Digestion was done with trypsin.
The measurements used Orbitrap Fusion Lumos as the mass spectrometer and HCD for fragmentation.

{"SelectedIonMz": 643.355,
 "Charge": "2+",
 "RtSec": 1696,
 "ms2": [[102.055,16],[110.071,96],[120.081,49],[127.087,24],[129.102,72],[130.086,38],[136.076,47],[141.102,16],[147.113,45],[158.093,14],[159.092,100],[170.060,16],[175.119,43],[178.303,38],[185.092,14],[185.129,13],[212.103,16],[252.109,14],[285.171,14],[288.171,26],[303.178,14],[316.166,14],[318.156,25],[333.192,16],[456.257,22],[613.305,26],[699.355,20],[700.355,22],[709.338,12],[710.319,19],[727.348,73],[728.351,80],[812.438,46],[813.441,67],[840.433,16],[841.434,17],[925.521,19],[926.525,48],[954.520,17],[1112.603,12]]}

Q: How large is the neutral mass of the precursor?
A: Evaluating 2 × (m/z − 1.00728) gives 1284.695 Da.

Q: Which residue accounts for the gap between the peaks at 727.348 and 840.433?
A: The step is 113.085; leucine or isoleucine (L/I) has residue mass 113.084 and matches it.

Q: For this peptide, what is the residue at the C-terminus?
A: K = lysine.

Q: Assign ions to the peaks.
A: 147.113 y(1) +K | 333.192 y(2) +W | 285.171 b(2) +QR | 613.305 b(5) +DVN | 727.348 b(6) +N | 840.433 b(7) +I | 129.102 y(1)-H2O | 130.086 y(1)-NH3 | 316.166 y(2)-NH3 | 709.338 b(6)-H2O | 710.319 b(6)-NH3 | 699.355 a(6) | 812.438 a(7) | 159.092 imm. W | 841.434 b(7) isotope

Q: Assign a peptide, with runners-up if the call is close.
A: QRDVNNILWK (prob. 0.99)

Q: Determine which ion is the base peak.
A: The peak at m/z 159.092 is imm. W: the immonium ion of tryptophan.

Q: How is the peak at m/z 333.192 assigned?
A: m/z 333.192 is due to y(2), that is, the last 2 residues (WK), charge 1+.